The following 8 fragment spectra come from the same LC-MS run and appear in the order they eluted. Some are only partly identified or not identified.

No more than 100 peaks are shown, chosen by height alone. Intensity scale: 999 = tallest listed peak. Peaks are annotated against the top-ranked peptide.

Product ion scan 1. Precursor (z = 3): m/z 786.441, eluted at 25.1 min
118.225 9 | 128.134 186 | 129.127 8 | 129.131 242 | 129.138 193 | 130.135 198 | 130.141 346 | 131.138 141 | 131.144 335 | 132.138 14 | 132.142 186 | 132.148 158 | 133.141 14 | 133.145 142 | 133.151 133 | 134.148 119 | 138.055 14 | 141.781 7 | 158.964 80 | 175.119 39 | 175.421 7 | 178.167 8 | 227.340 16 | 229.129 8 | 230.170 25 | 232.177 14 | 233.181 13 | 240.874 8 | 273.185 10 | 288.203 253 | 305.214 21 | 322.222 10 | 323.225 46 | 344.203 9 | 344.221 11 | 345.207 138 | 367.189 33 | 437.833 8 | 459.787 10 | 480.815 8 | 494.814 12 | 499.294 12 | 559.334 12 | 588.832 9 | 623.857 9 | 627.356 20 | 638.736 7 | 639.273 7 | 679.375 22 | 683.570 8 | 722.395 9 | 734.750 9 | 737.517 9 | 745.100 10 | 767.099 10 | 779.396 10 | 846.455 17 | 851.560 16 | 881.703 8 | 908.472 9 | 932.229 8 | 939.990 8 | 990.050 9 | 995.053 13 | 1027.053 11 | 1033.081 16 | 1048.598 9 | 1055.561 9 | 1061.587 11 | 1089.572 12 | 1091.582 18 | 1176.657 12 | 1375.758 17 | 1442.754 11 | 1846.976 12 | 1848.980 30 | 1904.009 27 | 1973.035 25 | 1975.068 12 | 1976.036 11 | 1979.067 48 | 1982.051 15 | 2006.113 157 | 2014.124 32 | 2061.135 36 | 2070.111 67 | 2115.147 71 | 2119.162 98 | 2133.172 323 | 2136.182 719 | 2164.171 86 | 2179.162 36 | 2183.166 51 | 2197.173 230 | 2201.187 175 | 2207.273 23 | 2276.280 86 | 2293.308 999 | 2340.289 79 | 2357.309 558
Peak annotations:
- y1, 175.119
- y2, 288.203
- b1, 737.517
- b2, 851.560
- b3++, 494.814
- b4++, 559.334
- b5++, 623.857
- b6, 1375.758
- b9, 2070.111
- y7-CH4SO, 1176.657
- y9-CH4SO, 1442.754
- b6-H2O++, 679.375
- b9-CH4SO, 2006.113
- b9-NH3++, 1027.053
- prec, 2357.309
- cleaved tag, 305.214
- reporter ion, 128.134
- reporter ion, 129.127
- reporter ion, 129.131
- reporter ion, 129.138
- reporter ion, 130.135
- reporter ion, 130.141
- reporter ion, 131.138
- reporter ion, 131.144
- reporter ion, 132.138
- reporter ion, 132.142
- reporter ion, 132.148
- reporter ion, 133.141
- reporter ion, 133.145
- reporter ion, 133.151
- reporter ion, 134.148
Plausible peptides:
- [+304.2071]-K[+304.2071]NHEEEM[+15.9949]K[+304.2071]DLR, highly likely, 90%
Chemical formula: C82[13C]21H172N22[15N]6O31S
Backbone bonds with an ion: 8 of 10
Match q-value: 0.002

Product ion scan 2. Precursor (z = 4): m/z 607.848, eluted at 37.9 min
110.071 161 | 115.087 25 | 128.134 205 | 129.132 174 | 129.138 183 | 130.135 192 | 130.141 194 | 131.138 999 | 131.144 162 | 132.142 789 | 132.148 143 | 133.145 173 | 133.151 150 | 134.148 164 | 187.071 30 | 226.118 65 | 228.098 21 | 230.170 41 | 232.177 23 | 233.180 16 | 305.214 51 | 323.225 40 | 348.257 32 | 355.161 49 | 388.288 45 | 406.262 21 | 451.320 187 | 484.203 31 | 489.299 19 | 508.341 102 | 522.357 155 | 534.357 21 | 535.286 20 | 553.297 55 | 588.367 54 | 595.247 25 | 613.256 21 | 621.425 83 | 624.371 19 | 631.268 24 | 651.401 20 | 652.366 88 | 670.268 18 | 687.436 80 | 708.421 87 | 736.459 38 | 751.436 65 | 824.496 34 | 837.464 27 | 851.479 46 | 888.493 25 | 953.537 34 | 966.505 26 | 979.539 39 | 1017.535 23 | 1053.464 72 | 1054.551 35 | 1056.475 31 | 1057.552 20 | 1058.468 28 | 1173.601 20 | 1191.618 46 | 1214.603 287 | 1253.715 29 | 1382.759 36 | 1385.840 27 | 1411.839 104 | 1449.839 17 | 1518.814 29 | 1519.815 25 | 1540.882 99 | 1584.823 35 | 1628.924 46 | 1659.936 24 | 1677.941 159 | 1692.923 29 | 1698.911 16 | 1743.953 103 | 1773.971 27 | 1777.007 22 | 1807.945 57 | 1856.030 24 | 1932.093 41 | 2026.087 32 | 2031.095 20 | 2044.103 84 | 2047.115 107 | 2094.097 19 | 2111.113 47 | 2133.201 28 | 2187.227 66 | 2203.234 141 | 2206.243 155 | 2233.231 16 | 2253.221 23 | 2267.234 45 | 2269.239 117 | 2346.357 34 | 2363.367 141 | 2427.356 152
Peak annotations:
- y1, 451.320
- y2, 508.341
- y3, 621.425
- y4, 736.459
- y5, 851.479
- y6, 979.539
- y7, 1411.839
- y8, 1540.882
- y9, 1677.941
- y10, 1777.007
- b1, 406.262
- b2, 553.297
- b3, 652.366
- b4, 751.436
- b5, 888.493
- b6, 1017.535
- b7, 1449.839
- b9, 1692.923
- b10, 1807.945
- y9-H2O, 1659.936
- b2-CH4SO, 489.299
- b2-H2O, 535.286
- b3-CH4SO, 588.367
- b4-CH4SO, 687.436
- b5-CH4SO, 824.496
- b6-CH4SO, 953.537
- b7-CH4SO, 1385.840
- b9-CH4SO, 1628.924
- b10-CH4SO, 1743.953
- a3, 624.371
- H immonium, 110.071
- cleaved tag, 305.214
- reporter ion, 128.134
- reporter ion, 129.132
- reporter ion, 129.138
- reporter ion, 130.135
- reporter ion, 130.141
- reporter ion, 131.138
- reporter ion, 131.144
- reporter ion, 132.142
- reporter ion, 132.148
- reporter ion, 133.145
- reporter ion, 133.151
- reporter ion, 134.148
Plausible peptides:
- [+304.2071]-TM[+15.9949]VVHEK[+304.2071]QDDLGK[+304.2071], almost certain, 99%
Chemical formula: C87[13C]21H181N21[15N]6O32S
Backbone bonds with an ion: 12 of 12
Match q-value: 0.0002

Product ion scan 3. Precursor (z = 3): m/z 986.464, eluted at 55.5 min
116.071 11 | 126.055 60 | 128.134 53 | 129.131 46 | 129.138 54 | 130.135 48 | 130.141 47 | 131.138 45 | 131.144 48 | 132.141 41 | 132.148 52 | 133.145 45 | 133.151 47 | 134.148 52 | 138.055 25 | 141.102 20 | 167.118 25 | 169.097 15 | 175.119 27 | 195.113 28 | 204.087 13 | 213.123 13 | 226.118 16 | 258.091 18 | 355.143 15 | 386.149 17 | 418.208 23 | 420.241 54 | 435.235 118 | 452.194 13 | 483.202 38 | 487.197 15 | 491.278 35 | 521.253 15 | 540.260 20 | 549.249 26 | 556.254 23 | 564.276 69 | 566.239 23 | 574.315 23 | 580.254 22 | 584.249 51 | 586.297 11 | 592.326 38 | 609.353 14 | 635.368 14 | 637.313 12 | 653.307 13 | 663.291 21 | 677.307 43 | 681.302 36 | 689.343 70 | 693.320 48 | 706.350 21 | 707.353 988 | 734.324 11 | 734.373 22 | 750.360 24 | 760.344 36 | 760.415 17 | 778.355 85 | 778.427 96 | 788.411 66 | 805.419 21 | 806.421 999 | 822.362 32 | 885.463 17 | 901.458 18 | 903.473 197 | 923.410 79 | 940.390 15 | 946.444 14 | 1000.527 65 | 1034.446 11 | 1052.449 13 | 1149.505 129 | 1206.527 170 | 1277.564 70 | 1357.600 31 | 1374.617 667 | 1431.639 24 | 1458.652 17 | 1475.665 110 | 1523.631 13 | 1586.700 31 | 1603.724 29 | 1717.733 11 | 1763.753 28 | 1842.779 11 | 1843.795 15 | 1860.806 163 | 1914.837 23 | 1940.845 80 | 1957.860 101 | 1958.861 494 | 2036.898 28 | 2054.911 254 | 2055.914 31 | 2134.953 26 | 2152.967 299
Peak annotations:
- y1, 175.119
- y3, 435.235
- y4, 564.276
- y5, 693.320
- y6, 822.362
- y7, 923.410
- y8, 1052.449
- y9, 1149.505
- y10, 1206.527
- y11, 1277.564
- y12, 1374.617
- y13, 1475.665
- y14, 1603.724
- y15, 1763.753
- y16, 1860.806
- y17, 1957.860
- y18, 2054.911
- b1, 420.241
- b2, 491.278
- b3, 592.326
- b4, 707.353
- b5, 806.421
- b6, 903.473
- b7, 1000.527
- y3-NH3, 418.208
- y8-H2O, 1034.446
- y12-NH3, 1357.600
- y14-NH3, 1586.700
- y16-NH3, 1843.795
- y17-NH3, 1940.845
- y18-H2O, 2036.898
- y19-NH3, 2134.953
- b3-H2O, 574.315
- b4-H2O, 689.343
- b5-H2O, 788.411
- b6-H2O, 885.463
- a5, 778.427
- PA-CO internal, 141.102
- PP-CO internal, 167.118
- PA internal, 169.097
- PP internal, 195.113
- PAG internal, 226.118
- PC[+57.0215] internal, 258.091
- PPC[+57.0215] internal, 355.143
- PC[+57.0215]Q internal, 386.149
- PPPC[+57.0215] internal, 452.194
- PPC[+57.0215]Q internal, 483.202
- PC[+57.0215]QT internal, 487.197
- PPPPC[+57.0215] internal, 549.249
- PPPC[+57.0215]Q internal, 580.254
- PPC[+57.0215]QT internal, 584.249
- PPPPC[+57.0215]Q internal, 677.307
- PPPC[+57.0215]QT internal, 681.302
- reporter ion, 128.134
- reporter ion, 129.131
- reporter ion, 129.138
- reporter ion, 130.135
- reporter ion, 130.141
- reporter ion, 131.138
- reporter ion, 131.144
- reporter ion, 132.141
- reporter ion, 132.148
- reporter ion, 133.145
- reporter ion, 133.151
- reporter ion, 134.148
- y18 isotope, 2055.914
Plausible peptides:
- [+304.2071]-DATDVPPPPC[+57.0215]QTPAGPETEEEPYR, almost certain, 99%
Chemical formula: C121[13C]7H194N30[15N]2O46S
Backbone bonds with an ion: 22 of 23
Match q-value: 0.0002

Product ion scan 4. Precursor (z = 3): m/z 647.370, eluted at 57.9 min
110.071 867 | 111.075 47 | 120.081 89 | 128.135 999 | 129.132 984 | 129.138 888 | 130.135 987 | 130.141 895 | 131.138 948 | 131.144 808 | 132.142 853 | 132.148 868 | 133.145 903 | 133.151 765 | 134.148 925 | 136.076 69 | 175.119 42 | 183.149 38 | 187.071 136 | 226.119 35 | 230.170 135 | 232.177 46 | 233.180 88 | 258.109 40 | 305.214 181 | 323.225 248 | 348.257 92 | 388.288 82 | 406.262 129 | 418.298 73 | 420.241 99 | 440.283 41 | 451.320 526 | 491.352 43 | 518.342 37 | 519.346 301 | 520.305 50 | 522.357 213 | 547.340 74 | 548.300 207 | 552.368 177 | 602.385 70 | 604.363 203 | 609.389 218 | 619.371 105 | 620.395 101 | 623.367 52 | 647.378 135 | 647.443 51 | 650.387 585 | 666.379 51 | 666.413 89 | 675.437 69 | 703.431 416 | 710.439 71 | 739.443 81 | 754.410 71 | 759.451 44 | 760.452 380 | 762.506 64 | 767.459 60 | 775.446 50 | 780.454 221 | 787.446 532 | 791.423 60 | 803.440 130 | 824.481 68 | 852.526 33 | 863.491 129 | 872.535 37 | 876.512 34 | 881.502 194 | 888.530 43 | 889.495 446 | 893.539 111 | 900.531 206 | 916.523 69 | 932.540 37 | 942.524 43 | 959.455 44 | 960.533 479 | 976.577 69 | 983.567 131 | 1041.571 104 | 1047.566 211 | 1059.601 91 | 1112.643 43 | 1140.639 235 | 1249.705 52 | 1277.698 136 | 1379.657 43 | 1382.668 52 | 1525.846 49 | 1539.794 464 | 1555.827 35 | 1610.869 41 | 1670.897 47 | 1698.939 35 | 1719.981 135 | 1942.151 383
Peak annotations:
- y1, 451.320
- y2, 522.357
- y3, 609.389
- y4, 710.439
- y5, 767.459
- y6, 824.481
- y7, 881.502
- b1, 418.298
- b2, 547.340
- b3, 604.363
- b4, 703.431
- b5, 760.452
- b6, 889.495
- b7, 960.533
- b8, 1059.601
- y7-H2O, 863.491
- b7-H2O, 942.524
- a2, 519.346
- a4, 675.437
- a7, 932.540
- GEA internal, 258.109
- cleaved tag, 305.214
- reporter ion, 128.135
- reporter ion, 129.132
- reporter ion, 129.138
- reporter ion, 130.135
- reporter ion, 130.141
- reporter ion, 131.138
- reporter ion, 131.144
- reporter ion, 132.142
- reporter ion, 132.148
- reporter ion, 133.145
- reporter ion, 133.151
- reporter ion, 134.148
Plausible peptides:
- [+304.2071]-LEGVGEAVGGGTSAK[+304.2071], almost certain, 99%
Chemical formula: C71[13C]14H144N18[15N]4O28
Backbone bonds with an ion: 14 of 14
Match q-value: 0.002

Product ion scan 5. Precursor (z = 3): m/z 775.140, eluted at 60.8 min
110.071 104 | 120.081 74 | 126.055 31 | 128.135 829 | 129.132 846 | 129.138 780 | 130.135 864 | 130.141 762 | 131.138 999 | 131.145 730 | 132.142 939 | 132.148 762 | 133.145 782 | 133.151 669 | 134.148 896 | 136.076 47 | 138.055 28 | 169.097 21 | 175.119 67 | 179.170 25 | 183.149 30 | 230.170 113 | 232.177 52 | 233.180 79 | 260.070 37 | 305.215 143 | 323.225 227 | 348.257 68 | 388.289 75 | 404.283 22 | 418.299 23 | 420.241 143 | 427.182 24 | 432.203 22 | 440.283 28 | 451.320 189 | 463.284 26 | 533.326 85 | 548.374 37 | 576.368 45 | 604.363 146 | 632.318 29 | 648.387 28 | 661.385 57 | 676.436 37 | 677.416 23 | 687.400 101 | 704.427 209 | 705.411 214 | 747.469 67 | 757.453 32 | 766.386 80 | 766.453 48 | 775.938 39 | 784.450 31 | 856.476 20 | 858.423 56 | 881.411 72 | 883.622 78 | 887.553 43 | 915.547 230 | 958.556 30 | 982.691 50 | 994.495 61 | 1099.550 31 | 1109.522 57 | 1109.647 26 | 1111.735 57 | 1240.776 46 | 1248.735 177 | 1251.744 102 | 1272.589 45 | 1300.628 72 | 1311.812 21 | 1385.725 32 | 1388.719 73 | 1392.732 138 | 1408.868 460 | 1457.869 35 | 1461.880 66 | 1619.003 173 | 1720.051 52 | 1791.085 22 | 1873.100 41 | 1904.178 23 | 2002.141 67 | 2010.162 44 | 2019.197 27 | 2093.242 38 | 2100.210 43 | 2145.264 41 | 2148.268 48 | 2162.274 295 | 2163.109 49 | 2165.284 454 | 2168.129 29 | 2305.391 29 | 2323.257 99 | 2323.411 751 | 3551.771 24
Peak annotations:
- y1, 451.320
- y2, 883.622
- y3, 982.691
- y4, 1111.735
- y5, 1240.776
- y6, 1311.812
- y7, 1408.868
- y9, 1619.003
- y10, 1720.051
- y11, 1791.085
- y12, 1904.178
- b1, 420.241
- b2, 533.326
- b3, 604.363
- b4, 705.411
- b6, 915.547
- b12, 1873.100
- b4-H2O, 687.400
- b5-H2O, 784.450
- a3, 576.368
- a4, 677.416
- a6, 887.553
- prec, 2323.411
- PAEE internal, 427.182
- PAEEVK[+304.2071] internal, 958.556
- cleaved tag, 305.215
- reporter ion, 128.135
- reporter ion, 129.132
- reporter ion, 129.138
- reporter ion, 130.135
- reporter ion, 130.141
- reporter ion, 131.138
- reporter ion, 131.145
- reporter ion, 132.142
- reporter ion, 132.148
- reporter ion, 133.145
- reporter ion, 133.151
- reporter ion, 134.148
Plausible peptides:
- [+304.2071]-DIATPIPAEEVK[+304.2071]K[+304.2071], almost certain, 99%
Chemical formula: C87[13C]21H182N18[15N]6O30
Backbone bonds with an ion: 11 of 12
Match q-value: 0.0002

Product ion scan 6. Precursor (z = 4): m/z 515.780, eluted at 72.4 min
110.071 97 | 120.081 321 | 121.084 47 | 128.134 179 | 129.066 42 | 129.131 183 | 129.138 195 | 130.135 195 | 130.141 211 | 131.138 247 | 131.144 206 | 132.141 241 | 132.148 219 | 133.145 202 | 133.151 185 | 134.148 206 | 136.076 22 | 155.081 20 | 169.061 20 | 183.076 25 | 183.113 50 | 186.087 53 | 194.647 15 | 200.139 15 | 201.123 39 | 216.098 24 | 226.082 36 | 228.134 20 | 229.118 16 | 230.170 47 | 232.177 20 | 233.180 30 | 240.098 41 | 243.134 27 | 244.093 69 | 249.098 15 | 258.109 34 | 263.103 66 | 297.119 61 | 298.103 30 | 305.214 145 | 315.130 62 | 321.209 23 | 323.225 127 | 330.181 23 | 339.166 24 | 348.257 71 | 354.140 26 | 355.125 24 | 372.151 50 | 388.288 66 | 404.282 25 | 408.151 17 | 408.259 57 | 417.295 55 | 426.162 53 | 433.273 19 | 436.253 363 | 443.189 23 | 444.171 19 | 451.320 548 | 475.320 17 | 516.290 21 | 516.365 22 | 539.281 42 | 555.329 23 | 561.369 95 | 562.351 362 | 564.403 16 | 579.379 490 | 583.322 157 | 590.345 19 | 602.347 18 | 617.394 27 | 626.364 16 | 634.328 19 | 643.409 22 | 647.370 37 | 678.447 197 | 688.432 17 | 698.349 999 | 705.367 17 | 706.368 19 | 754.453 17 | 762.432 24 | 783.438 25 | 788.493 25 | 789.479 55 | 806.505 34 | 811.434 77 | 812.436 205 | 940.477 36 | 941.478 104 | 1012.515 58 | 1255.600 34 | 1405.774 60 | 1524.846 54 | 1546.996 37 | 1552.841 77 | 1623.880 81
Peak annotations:
- y1, 451.320
- y2, 579.379
- y3, 678.447
- y4, 806.505
- b1, 436.253
- b2, 583.322
- b3, 698.349
- b4, 811.434
- b5, 940.477
- y2-H2O, 561.369
- y2-NH3, 562.351
- y4-H2O, 788.493
- y4-NH3, 789.479
- a1, 408.259
- a2, 555.329
- a4, 783.438
- AN internal, 186.087
- QV-CO internal, 200.139
- DL-CO internal, 201.123
- NE-CO internal, 216.098
- NE-H2O internal, 226.082
- QV internal, 228.134
- DL internal, 229.118
- EQ-H2O internal, 240.098
- LE internal, 243.134
- NE internal, 244.093
- EQ internal, 258.109
- FD internal, 263.103
- EAN-H2O internal, 297.119
- EAN internal, 315.130
- NEQ-H2O internal, 354.140
- NEQ internal, 372.151
- ANEQ internal, 443.189
- EANE internal, 444.171
- F immonium, 120.081
- cleaved tag, 305.214
- reporter ion, 128.134
- reporter ion, 129.131
- reporter ion, 129.138
- reporter ion, 130.135
- reporter ion, 130.141
- reporter ion, 131.138
- reporter ion, 131.144
- reporter ion, 132.141
- reporter ion, 132.148
- reporter ion, 133.145
- reporter ion, 133.151
- reporter ion, 134.148
- F immonium isotope, 121.084
Plausible peptides:
- [+304.2071]-MFDLEANEQVQK[+304.2071], almost certain, 99%
Chemical formula: C78[13C]14H148N18[15N]4O28S
Backbone bonds with an ion: 9 of 11
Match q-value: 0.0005

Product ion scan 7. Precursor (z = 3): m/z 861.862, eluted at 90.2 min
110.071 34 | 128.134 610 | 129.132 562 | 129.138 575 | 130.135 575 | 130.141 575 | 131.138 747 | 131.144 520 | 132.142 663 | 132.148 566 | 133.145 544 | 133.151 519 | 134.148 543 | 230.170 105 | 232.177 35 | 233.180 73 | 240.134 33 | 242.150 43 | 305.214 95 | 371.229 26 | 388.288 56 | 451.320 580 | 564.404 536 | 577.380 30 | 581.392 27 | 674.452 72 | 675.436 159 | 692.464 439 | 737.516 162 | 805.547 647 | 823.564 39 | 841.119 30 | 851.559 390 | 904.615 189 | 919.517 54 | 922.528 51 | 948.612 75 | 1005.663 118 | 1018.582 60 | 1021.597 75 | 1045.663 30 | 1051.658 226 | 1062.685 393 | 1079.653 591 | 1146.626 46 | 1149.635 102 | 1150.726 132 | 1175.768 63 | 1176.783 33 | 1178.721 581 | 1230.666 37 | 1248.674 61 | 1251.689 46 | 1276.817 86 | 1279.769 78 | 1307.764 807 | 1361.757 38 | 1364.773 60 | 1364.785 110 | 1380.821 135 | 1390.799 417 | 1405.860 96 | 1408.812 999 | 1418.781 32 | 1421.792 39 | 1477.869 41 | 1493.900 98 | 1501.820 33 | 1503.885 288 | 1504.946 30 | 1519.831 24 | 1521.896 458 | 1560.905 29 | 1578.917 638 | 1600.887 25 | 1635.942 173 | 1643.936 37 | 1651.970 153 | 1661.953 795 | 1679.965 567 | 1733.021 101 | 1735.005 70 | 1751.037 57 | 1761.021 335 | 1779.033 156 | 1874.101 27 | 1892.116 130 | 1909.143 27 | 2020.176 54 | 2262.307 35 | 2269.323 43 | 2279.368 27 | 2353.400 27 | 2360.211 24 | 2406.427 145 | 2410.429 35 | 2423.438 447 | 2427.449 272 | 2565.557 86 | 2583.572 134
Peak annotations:
- y1, 451.320
- y2, 564.404
- y3, 692.464
- y4, 805.547
- y5, 904.615
- y6, 1005.663
- y7, 1062.685
- y8, 1175.768
- y9, 1276.817
- y10, 1405.860
- y13, 1733.021
- b1, 737.516
- b2, 851.559
- b3, 948.612
- b4, 1079.653
- b5, 1178.721
- b6, 1307.764
- b7, 1408.812
- b8, 1521.896
- b9, 1578.917
- b10, 1679.965
- b11, 1779.033
- b12, 1892.116
- b13, 2020.176
- y3-H2O, 674.452
- y3-NH3, 675.436
- y7-NH3, 1045.663
- b7-H2O, 1390.799
- b8-H2O, 1503.885
- b9-H2O, 1560.905
- b10-H2O, 1661.953
- b11-H2O, 1761.021
- b12-H2O, 1874.101
- a2, 823.564
- a4, 1051.658
- a5, 1150.726
- a6, 1279.769
- a7, 1380.821
- a8, 1493.900
- a10, 1651.970
- a11, 1751.037
- prec, 2583.572
- LQ internal, 242.150
- LGTV internal, 371.229
- cleaved tag, 305.214
- reporter ion, 128.134
- reporter ion, 129.132
- reporter ion, 129.138
- reporter ion, 130.135
- reporter ion, 130.141
- reporter ion, 131.138
- reporter ion, 131.144
- reporter ion, 132.142
- reporter ion, 132.148
- reporter ion, 133.145
- reporter ion, 133.151
- reporter ion, 134.148
Plausible peptides:
- [+304.2071]-K[+304.2071]NPMVETLGTVLQLK[+304.2071], almost certain, 99%
Chemical formula: C98[13C]21H206N22[15N]6O31S
Backbone bonds with an ion: 14 of 14
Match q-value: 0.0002

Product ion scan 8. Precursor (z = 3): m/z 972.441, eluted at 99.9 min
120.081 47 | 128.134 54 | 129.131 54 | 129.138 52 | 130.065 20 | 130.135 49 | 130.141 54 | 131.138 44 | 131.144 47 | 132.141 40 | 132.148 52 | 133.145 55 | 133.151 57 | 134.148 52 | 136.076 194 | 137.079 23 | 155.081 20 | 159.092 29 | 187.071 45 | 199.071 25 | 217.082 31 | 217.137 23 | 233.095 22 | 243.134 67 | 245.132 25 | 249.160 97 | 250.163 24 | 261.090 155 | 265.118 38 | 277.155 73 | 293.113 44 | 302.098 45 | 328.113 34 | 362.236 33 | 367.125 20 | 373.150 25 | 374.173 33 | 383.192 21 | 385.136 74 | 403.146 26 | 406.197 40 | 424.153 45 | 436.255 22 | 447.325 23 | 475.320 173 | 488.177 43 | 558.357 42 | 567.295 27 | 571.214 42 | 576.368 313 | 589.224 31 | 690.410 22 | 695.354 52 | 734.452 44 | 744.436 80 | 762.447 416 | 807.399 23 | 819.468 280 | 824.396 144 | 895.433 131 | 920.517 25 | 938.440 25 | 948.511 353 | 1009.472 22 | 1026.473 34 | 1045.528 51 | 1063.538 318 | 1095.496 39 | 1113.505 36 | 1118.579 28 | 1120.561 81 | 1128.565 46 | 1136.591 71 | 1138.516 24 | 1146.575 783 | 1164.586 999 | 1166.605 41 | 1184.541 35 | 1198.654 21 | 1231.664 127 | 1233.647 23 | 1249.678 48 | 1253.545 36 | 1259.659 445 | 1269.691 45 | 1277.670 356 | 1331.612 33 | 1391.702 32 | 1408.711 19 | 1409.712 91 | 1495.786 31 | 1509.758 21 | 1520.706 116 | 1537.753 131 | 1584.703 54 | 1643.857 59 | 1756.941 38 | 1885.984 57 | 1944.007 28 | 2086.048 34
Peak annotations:
- y14, 1584.703
- b1, 436.255
- b2, 567.295
- b3, 695.354
- b4, 824.396
- b5, 895.433
- b6, 1026.473
- b7, 1113.505
- b8, 1184.541
- b9, 1331.612
- y7-CH4SO, 807.399
- y8-CH4SO, 938.440
- y9-CH4SO, 1009.472
- y10-CH4SO, 1138.516
- y11-CH4SO, 1253.545
- y14-CH4SO, 1520.706
- b7-H2O, 1095.496
- F immonium, 120.081
- Y immonium, 136.076
- reporter ion, 128.134
- reporter ion, 129.131
- reporter ion, 129.138
- reporter ion, 130.135
- reporter ion, 130.141
- reporter ion, 131.138
- reporter ion, 131.144
- reporter ion, 132.141
- reporter ion, 132.148
- reporter ion, 133.145
- reporter ion, 133.151
- reporter ion, 134.148
- Y immonium isotope, 137.079
Plausible peptides:
- [+304.2071]-MMQEAMSAFPGIDEAMSYAEVM[+15.9949]R, more likely than not, 80%
- [+304.2071]-MMQEAMSAFPGIDEAM[+15.9949]SYAEVMR, less likely, 10%
The doubt is over which residue is modified.

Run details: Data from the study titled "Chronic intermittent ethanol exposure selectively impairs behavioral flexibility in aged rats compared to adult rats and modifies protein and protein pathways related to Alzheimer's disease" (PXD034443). The material is from Rattus norvegicus. Experimental condition: material: hippocampus; time: aged (70 weeks old at start); tmt mix: ethanol gavage and water gavage rats; fraction: 1. Digestion protease: trypsin. Mass spectrometer: Q Exactive HF.